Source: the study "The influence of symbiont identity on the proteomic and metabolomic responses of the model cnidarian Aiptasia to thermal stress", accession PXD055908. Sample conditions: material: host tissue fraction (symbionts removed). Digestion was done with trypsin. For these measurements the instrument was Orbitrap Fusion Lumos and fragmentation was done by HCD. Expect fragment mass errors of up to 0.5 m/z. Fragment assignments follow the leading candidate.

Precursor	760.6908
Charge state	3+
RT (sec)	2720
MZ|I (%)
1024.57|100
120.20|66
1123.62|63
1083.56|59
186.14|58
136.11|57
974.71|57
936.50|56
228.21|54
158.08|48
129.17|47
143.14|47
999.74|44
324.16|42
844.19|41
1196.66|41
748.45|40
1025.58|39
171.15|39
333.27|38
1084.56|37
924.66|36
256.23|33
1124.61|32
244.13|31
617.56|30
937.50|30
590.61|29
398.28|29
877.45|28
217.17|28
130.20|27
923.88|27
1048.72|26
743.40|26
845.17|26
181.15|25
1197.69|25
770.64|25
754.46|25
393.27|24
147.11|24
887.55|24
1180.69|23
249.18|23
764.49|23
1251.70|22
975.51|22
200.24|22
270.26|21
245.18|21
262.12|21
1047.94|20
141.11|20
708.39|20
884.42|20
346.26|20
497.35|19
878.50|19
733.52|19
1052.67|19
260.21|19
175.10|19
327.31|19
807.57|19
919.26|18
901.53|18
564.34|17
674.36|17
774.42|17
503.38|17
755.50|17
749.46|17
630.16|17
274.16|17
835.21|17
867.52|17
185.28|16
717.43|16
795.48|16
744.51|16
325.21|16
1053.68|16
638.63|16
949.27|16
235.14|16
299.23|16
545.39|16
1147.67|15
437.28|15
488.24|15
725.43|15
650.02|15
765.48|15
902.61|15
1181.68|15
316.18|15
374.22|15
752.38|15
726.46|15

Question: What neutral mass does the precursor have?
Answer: Multiplying (m/z − 1.00728) by 3 gives a neutral mass of 2279.051 Da.

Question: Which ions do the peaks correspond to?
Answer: 120.20 -> imm F | 1123.62 -> y10 | 1083.56 -> y19 2+ | 186.14 -> b2 | 974.71 -> y17 2+ | 158.08 -> a2 | 129.17 -> y1-H2O | 844.19 -> y15 2+ | 333.27 -> b3 | 1124.61 -> y10 iso1 | 617.56 -> y5 | 923.88 -> y16 2+ | 770.64 -> y14 2+ | 754.46 -> y6 | 147.11 -> y1 | 1180.69 -> y11 | 1047.94 -> y18 2+ | 1052.67 -> y9 | 260.21 -> y2 | 867.52 -> y7 | 1053.68 -> y9 iso1 | 488.24 -> y4 | 1181.68 -> y11 iso1 | 316.18 -> b3-NH3

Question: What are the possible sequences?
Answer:
1. NAFTC(+57.02)FDEDGAGKIHEEVLK (prob. 99%)